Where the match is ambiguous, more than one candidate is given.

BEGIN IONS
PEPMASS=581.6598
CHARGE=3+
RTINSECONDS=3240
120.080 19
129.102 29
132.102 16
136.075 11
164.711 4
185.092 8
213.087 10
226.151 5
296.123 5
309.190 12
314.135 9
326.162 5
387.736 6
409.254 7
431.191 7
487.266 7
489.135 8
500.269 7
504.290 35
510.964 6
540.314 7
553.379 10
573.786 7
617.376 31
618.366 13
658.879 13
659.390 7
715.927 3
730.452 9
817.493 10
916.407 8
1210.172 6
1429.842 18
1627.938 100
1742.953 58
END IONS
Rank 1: DPTIKELESIISKRN
ID confidence: high, 99%
Close rivals: none close
Modifications: none
Share of listed intensity explained: 56%
Protein: ADP-ribosyl cyclase/cyclic ADP-ribose hydrolase 1 (CD38, P28907)
Location: 256-270
Species: Homo sapiens
Observed mass: 1741.958 Da
Stretches of unproven order: K5-E8, S12-N15
Assigned peaks: 185.092 a2, 213.087 b2, 296.123 b3-H2O, 309.190 y5++, 314.135 b3, 409.254 y7++, 487.266 y4-NH3, 500.269 internal-KELE, 504.290 y4, 510.964 y13+++, 617.376 y5, 658.879 y11++, 730.452 y6, 817.493 y7, 1429.842 y12, 1627.938 y14

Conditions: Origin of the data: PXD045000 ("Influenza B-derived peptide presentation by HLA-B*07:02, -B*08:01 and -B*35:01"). Biological source: Homo sapiens. The sample: strain: C1R.B*07:02; material: B-lymphoblastoid cells; genotype: transfected with HLA-B*07:02; treatment: uninfected; extract: HLA class I peptides immunopurified with W6/32 antibody; fraction: pool 8. Data were acquired on peptides that had not been treated with a protease. Measurements were performed with Q Exactive as the instrument.